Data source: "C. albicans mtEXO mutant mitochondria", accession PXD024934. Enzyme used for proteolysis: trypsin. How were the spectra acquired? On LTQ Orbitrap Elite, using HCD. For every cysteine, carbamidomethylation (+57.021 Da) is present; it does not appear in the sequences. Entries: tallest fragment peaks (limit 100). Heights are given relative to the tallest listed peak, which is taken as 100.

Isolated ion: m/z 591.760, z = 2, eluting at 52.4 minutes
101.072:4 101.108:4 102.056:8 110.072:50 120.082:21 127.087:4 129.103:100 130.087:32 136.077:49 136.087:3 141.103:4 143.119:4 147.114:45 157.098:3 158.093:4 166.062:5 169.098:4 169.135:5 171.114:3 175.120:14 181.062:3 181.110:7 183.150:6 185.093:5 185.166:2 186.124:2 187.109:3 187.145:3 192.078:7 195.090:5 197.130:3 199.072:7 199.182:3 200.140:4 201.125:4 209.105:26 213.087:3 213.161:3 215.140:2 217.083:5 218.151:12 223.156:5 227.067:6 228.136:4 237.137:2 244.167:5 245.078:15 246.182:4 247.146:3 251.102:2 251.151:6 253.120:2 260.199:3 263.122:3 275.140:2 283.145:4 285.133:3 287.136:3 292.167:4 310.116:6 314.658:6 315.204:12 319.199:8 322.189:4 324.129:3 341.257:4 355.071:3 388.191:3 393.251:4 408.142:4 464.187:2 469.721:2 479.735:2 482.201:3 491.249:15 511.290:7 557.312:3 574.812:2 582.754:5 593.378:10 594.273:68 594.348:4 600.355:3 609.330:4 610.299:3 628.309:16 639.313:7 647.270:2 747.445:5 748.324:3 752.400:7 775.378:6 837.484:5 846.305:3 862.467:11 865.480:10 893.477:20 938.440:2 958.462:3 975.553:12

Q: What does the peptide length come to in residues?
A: 10 residues long.

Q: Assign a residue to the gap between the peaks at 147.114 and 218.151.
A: A difference of 71.037 is observed; it matches alanine (A), residue mass 71.037.

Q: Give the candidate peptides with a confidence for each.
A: EDYFHGDTAK, 0.99

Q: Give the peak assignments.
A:
y1: 147.114
y2: 218.151
y3: 319.199
y5: 491.249
y6: 628.309
y6++: 314.658
y7: 775.378
y7++: 388.191
y8: 938.440
y8++: 469.721
b2: 245.078
b3: 408.142
y1-H2O: 129.103
y1-NH3: 130.087
y2-H2O: 200.140
y2-NH3: 201.125
y6-H2O: 610.299
b2-H2O: 227.067
b7-H2O: 846.305
a1: 102.056
a2: 217.083
parent-H2O++: 582.754
internal HGD: 310.116
imm(K): 101.108
imm(H): 110.072
imm(F): 120.082
imm(Y): 136.077

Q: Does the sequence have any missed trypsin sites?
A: No.